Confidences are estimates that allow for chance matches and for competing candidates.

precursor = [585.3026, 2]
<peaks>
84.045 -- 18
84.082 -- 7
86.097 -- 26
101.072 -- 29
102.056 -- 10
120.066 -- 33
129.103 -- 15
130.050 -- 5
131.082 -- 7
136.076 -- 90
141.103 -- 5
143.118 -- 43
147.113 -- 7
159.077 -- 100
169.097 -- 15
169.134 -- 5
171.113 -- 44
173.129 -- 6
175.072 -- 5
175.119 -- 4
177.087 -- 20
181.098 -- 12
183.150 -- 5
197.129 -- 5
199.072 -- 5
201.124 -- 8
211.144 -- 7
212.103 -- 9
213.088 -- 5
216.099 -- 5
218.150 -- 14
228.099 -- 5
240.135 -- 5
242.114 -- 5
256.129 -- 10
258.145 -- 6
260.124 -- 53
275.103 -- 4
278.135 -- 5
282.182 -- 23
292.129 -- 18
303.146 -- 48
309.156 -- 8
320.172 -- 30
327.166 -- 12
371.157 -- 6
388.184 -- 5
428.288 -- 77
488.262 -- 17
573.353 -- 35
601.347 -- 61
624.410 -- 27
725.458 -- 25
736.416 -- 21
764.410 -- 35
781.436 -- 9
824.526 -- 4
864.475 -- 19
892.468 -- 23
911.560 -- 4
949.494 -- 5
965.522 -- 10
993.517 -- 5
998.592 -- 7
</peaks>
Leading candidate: YRPAIYQTGT
Confidence: firm
Modifications: none | Formula: C53H80N14O16 | Calculated mass: 1168.5877 Da | Precursor mass error: +2.5 ppm | Cleavages seen: 7 of 9 | From protein: HicB-like antitoxin of toxin-antitoxin system domain-containing protein (NITMOv2_3925, A0A0K2GH75) | Protein positions: 64-73 | Organism: Nitrospira moscoviensis | Order taken from the database: Y1-R2, P3-A4
Explained peaks: 159.077: y2-H2O | 136.076: Y immonium | 601.347: b5 | 260.124: y3-H2O | 303.146: b2-NH3 | 764.410: b6 | 573.353: a5 | 120.066: y1 | 320.172: b2 | 101.072: Q immonium | 86.097: L/I immonium | 892.468: b7 | 282.182: internal-PAI | 736.416: a6 | 177.087: y2 | 864.475: a7 | 84.045: Q-NH3 immonium | 292.129: internal-YQ | 488.262: b4 | 169.097: internal-PA | 102.056: y1-H2O | 965.522: a8 | 388.184: y4-H2O | 278.135: y3 | 141.103: internal-PA-CO | 993.517: b8
Likely interfering peptide: VASSVTPVPLAK, 2+, precursor 584.85. Ions: 147.113: y1 | 171.113: b2 | 218.150: y2 | 258.145: b3 | 428.288: y4 | 624.410: y6 | 725.458: y7 | 824.526: y8 | 911.560: y9 | 998.592: y10

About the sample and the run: Biological source: Nitrospira moscoviensis. Sample details: strain: M-1; genome: NZ_CP011801.1; material: cells; medium: NOB mineral salts medium with nitrite; setting: membrane bioreactor, steady state; extract: membrane protein fraction (DDM solubilised). The proteins were cleaved with trypsin. Instrument used: Q Exactive.